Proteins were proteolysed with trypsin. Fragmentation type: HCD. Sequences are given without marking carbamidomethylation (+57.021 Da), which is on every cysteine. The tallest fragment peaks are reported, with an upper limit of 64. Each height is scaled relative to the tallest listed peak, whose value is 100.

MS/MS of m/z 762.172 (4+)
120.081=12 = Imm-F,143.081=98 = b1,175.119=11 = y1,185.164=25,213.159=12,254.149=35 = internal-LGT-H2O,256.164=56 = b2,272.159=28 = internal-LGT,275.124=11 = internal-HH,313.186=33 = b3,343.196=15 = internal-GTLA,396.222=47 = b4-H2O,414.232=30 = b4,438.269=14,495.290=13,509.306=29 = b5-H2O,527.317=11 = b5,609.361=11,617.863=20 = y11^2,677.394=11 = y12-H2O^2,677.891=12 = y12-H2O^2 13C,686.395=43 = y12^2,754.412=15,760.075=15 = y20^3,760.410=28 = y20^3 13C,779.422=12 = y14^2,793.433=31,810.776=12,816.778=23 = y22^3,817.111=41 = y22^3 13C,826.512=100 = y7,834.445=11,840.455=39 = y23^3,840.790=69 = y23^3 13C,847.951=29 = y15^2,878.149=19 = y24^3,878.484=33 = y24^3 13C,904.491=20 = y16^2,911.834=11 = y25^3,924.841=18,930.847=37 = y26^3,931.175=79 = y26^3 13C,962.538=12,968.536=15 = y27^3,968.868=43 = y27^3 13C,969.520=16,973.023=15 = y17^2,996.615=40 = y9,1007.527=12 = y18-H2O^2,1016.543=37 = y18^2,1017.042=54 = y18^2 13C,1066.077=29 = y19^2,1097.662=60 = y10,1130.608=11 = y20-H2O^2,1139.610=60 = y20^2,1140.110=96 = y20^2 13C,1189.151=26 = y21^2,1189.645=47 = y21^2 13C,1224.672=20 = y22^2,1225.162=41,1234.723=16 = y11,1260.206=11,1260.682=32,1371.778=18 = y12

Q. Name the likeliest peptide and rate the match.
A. [+43.0058]-VLGTLAAVFVSHLHADHHTGLPSILLQR [firm, 99%]

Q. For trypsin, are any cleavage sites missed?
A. The peptide contains none.

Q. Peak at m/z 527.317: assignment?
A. m/z 527.317 corresponds to b5, i.e. the first 5 residues (VLGTL), charge 1+.

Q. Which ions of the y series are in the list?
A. y1, y7, y9, y10, y11, y12, y14, y15, y16, y17, y18, y19, y20, y21, y22, y23, y24, y25, y26 and y27.